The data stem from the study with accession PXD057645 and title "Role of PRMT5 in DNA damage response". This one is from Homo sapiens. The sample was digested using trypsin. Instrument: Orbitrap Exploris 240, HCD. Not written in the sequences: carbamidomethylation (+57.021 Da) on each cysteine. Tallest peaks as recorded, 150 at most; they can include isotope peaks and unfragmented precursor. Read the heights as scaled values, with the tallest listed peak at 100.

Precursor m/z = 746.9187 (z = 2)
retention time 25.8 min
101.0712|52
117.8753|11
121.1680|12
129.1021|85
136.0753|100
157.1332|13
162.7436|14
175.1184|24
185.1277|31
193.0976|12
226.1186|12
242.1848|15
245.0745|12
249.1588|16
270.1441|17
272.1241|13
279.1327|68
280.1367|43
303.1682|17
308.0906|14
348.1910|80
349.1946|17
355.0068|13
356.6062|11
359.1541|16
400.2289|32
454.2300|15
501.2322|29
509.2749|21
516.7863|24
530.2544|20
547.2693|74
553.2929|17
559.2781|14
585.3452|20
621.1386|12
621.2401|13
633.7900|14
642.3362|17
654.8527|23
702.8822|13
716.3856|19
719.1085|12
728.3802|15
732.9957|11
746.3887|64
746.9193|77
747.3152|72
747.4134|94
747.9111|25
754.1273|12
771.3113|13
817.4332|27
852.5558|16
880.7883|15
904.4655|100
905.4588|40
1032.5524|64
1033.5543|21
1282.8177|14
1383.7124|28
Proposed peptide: ALYIKSTMGKPQR - 99%
Molecular formula: C66H113N19O18S
Error: -0.2 ppm
Bond coverage: 9 of 12
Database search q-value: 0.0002
Source protein: Large ribosomal subunit protein uL1 (RPL10A, P62906)
Location: 203-215
Neutral mass: 1491.823 Da
Order not fixed by the main ion series: A1-L2, G9-K10, P11-Q12
Assigned peaks:
* 101.0712 = immonium Q
* 136.0753 = immonium Y
* 157.1332 = a(2)
* 175.1184 = y(1)
* 185.1277 = b(2)
* 226.1186 = int. PQ
* 242.1848 = int. IK
* 348.1910 = b(3)
* 349.1946 = b(3)+i
* 400.2289 = y(3)
* 516.7863 = y(9)(2+)
* 585.3452 = y(5)
* 654.8527 = y(11)(2+)
* 702.8822 = y(12)-NH3(2+)
* 716.3856 = y(6)
* 746.9193 = p(2+)
* 817.4332 = y(7)
* 904.4655 = y(8)
* 1032.5524 = y(9)
* 1033.5543 = y(9)+i